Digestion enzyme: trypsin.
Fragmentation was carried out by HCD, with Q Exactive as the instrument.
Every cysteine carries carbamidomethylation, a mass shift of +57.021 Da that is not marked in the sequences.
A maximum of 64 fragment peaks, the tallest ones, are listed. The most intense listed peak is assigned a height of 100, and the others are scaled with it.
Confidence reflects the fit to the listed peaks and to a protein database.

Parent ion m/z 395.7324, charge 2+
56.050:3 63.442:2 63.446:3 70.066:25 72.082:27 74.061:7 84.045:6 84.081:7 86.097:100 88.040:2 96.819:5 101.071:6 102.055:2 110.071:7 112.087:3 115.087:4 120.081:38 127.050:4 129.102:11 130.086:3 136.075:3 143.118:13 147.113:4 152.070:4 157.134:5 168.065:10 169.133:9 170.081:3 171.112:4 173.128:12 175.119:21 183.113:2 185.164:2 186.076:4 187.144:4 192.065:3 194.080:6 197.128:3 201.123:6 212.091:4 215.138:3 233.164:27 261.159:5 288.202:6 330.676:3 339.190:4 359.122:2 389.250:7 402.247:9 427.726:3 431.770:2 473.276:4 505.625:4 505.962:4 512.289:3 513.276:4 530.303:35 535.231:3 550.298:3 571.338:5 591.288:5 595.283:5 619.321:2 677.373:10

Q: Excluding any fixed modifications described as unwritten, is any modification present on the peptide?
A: No, nothing to report.

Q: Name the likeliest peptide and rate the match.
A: IFGANIR
Posterior probability: 0.99

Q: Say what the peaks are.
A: y1 (175.119), y2 (288.202), y3 (402.247), y5 (530.303), y6 (677.373), y6²⁺ (339.190), b2 (261.159), y5-NH3 (513.276), y6-NH3²⁺ (330.676), a2 (233.164), imm(L/I) (86.097), imm(R-NH3) (112.087), imm(F) (120.081)

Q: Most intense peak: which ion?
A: Ion: imm(L/I). m/z: 86.097. Corresponds to the immonium ion of leucine or isoleucine.

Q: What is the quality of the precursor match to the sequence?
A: The theoretical m/z is 395.7321, which gives an error of +0.7 ppm.